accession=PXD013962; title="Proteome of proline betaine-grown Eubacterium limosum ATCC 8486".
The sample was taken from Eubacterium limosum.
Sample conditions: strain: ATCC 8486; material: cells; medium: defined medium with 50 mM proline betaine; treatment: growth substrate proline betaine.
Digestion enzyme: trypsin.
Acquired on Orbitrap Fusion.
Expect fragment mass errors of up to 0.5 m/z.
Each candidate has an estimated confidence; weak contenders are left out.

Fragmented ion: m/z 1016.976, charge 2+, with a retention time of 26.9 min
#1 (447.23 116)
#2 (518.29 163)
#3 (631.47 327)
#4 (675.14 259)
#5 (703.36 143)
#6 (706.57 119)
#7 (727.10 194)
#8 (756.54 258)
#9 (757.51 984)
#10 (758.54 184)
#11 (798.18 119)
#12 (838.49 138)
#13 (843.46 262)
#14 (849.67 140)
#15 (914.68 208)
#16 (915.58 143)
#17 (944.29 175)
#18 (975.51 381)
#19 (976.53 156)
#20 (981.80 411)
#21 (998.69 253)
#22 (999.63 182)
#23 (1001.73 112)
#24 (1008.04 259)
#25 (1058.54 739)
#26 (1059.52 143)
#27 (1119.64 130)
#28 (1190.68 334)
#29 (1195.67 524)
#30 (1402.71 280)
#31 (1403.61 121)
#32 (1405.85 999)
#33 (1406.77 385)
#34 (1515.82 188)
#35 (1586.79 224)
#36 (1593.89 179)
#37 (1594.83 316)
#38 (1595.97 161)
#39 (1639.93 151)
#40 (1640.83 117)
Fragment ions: 447.23 [y4]; 518.29 [y5]; 631.47 [y6]; 703.36 [y14 2+]; 838.49 [b7]; 843.46 [y8]; 849.67 [y16 2+]; 914.68 [y9]; 915.58 [y9 isotope]; 975.51 [b8]; 976.53 [b8 isotope]; 1001.73 [y10]; 1008.04 [prec-H2O 2+]; 1058.54 [y11]; 1059.52 [y11 isotope]; 1119.64 [b10]; 1190.68 [b11]; 1195.67 [y12]; 1402.71 [b13]; 1403.61 [b13 isotope]; 1405.85 [y14]; 1406.77 [y14 isotope]; 1515.82 [b14]; 1586.79 [b15]
Suggested sequence: FGMYEPIHGSAPDIAGQDK
Assignment confidence: confident
Other candidates: nothing close
Intensity explained: 62%
Bonds covered: 10 of 18
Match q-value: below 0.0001
Protein match: 3-isopropylmalate dehydrogenase (leuB, A0ABT5UT81)
Taxon: Eubacterium limosum
Residues whose order the peaks leave open: F1-M3, Y4-E5, P6-I7, P12-D13, G16-K19